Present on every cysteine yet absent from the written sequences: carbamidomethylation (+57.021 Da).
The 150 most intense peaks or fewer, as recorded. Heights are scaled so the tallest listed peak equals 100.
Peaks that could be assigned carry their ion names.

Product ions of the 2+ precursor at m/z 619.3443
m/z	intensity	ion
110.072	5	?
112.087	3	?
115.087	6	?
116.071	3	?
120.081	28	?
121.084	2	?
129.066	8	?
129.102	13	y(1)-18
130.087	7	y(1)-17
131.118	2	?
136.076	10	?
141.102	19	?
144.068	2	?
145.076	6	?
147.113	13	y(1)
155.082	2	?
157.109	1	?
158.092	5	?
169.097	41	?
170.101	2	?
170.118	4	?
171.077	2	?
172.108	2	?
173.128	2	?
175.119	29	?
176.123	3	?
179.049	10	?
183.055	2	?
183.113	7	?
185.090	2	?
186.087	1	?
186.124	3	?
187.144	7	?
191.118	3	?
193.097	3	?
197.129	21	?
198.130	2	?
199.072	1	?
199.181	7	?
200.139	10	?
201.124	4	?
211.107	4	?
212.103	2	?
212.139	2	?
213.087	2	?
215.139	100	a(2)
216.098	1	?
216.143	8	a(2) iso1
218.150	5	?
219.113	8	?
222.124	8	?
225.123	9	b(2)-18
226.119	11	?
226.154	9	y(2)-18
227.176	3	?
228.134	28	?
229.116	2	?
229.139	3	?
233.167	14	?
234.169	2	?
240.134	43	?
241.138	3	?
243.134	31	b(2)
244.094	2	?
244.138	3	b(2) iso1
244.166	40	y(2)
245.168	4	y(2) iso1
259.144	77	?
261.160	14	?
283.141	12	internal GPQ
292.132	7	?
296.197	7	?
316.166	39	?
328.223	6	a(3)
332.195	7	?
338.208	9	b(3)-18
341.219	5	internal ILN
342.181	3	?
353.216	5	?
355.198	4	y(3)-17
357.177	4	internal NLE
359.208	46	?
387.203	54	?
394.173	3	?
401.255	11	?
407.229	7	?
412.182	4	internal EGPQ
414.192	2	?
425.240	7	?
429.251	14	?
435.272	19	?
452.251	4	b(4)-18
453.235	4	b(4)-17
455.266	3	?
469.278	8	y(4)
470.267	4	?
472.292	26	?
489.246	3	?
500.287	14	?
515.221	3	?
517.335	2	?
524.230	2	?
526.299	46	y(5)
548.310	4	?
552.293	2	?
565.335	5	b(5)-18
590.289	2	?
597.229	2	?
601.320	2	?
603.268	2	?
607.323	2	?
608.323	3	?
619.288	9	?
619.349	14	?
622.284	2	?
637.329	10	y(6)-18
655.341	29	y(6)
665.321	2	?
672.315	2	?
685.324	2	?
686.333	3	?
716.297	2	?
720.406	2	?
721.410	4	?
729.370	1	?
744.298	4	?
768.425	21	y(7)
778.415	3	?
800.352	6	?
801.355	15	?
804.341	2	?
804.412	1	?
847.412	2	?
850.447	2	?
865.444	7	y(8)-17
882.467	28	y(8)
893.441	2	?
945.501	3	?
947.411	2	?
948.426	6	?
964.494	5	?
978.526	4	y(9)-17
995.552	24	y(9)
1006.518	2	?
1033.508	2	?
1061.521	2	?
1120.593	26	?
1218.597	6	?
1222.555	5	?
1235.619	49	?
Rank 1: EILNLEGPQPK
Assignment confidence: very high, 99%
Not ruled out: none close
Mods: none; Formula: C55H92N14O18; Calculated monoisotopic mass: 1236.6714 Da; Mass error: +2.1 ppm; Cleavages seen: 8 of 10; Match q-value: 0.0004; Neutral mass: 1236.674 Da; Order not fixed by the main ion series: E1-I2, P8-Q9

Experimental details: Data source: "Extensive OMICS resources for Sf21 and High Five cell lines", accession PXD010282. Organisms in this study: Spodoptera frugiperda and Trichoplusia ni. Sample details: strain: Sf21; material: cells; extract: tryptic peptides, high pH reversed-phase prefractionated; method: MaxQuant Andromeda peak list, HCD FTMS. Proteolytic enzyme: trypsin. The peak lists were processed by MaxQuant, which moves fragments of known charge to their 1+ m/z.